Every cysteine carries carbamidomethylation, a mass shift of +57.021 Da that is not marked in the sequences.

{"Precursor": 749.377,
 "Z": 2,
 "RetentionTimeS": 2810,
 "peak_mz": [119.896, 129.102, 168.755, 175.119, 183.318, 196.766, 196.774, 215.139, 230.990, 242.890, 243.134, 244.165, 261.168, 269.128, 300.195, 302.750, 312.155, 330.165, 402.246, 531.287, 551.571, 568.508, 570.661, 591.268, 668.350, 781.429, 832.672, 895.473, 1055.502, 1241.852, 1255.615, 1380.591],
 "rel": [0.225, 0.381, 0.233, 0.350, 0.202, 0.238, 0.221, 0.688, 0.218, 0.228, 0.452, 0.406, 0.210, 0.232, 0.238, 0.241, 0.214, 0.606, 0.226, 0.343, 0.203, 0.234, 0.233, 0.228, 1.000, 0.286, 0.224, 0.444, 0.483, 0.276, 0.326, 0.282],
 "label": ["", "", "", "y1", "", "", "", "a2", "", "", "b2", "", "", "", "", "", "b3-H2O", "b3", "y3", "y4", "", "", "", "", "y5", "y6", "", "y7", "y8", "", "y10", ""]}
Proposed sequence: LESLCNIHENIR
Confidence in the match: 99%
Next best: -
Modifications: only the fixed ones
Elemental formula: C62H104N20O21S
Calculated monoisotopic mass: 1496.7406 Da
Matched intensity: 52%
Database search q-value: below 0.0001
Neutral mass: 1496.739 Da

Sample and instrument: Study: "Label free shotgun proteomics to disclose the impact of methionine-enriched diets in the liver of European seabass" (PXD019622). Species of origin: Dicentrarchus labrax. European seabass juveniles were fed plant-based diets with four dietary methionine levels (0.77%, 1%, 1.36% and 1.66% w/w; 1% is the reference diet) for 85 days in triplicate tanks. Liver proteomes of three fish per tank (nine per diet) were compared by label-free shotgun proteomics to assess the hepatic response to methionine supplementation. Experimental condition: material: liver; time: 85 days of feeding. Protease for the digest: trypsin. Spectrometer: Q Exactive.